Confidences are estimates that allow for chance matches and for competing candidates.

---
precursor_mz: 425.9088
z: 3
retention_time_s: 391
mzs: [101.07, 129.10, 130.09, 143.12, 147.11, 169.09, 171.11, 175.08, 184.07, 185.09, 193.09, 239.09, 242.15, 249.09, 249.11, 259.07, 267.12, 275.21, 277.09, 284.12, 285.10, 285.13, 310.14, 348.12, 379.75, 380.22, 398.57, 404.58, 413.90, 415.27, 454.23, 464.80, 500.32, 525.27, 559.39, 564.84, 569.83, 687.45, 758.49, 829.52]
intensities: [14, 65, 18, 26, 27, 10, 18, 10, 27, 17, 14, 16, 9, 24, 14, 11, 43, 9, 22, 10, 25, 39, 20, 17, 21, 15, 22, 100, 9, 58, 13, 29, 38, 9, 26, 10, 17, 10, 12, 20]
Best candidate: M(+15.99)EAVAAQGKVKK
Probability: 0.99
Also possible: none
Molecular formula: C54H98N16O17S; Monoisotopic mass: 1274.7017 Da; Precursor mass error: +2.3 ppm; Share of listed intensity explained: 63%; Bond coverage: 9 of 11; Species: Mus musculus; Stretches of unproven order: G8-V10
Ions assigned: 147.11: y1, 275.21: y2, 559.39: y5, 687.45: y6, 758.49: y7, 379.75: y7^2, 829.52: y8, 415.27: y8^2, 464.80: y9^2, 500.32: y10^2, 564.84: y11^2, 277.09: b2, 348.12: b3, 129.10: y1-H2O, 130.09: y1-NH3, 259.07: b2-H2O, 284.12: b3-CH4SO, 454.23: b5-CH4SO, 525.27: b6-CH4SO, 249.09: a2, 404.58: precursor-CH4SO^3, 242.15: internal-AVA, 101.07: imm(Q)

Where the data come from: Species: Mus musculus. Recorded for this sample: material: brain; strain: C57BL/KS; genotype: Lepr db/+; health: lean control; time: age 15 weeks. Take into account that no protease digestion was applied to these peptides. The technique used to fragment the peptides was HCD.